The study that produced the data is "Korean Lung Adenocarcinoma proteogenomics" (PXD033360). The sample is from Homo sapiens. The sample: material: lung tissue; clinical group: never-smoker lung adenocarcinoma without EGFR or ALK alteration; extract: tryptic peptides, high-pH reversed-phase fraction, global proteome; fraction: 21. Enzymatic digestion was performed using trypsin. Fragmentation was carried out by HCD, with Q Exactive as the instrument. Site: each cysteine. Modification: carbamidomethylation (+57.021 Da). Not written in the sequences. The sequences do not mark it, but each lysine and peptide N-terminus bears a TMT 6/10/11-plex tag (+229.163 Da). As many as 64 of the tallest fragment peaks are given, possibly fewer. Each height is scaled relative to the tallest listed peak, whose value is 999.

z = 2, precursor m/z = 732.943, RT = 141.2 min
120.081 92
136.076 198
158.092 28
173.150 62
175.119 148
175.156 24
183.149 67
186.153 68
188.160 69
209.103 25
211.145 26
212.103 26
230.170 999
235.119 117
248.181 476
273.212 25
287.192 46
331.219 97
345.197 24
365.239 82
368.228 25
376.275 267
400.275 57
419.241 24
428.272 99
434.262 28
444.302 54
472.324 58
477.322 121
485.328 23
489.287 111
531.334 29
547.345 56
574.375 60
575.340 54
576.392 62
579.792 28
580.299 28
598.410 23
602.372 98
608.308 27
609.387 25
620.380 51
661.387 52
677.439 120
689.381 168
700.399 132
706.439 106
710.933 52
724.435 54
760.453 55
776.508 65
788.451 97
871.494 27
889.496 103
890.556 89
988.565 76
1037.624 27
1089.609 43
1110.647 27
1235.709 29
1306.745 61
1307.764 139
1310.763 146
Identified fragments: 376.275 [y1], 477.322 [y2], 576.392 [y3], 677.439 [y4], 776.508 [y5], 890.556 [y6], 1037.624 [y7], 428.272 [b2], 575.340 [b3], 689.381 [b4], 788.451 [b5], 889.496 [b6], 988.565 [b7], 1089.609 [b8], 871.494 [b6-H2O], 400.275 [a2], 547.345 [a3], 661.387 [a4], 760.453 [a5], 724.435 [parent-NH3^2], 120.081 [imm(F)], 230.170 [whole tag]
ID: PTFNVTVTK
Probability: 0.99
Mods: only the fixed ones
Share of listed intensity explained: 48%
Bond coverage: 7 of 8
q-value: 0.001
Precursor neutral mass: 1463.871 Da
Order taken from the database: P1-T2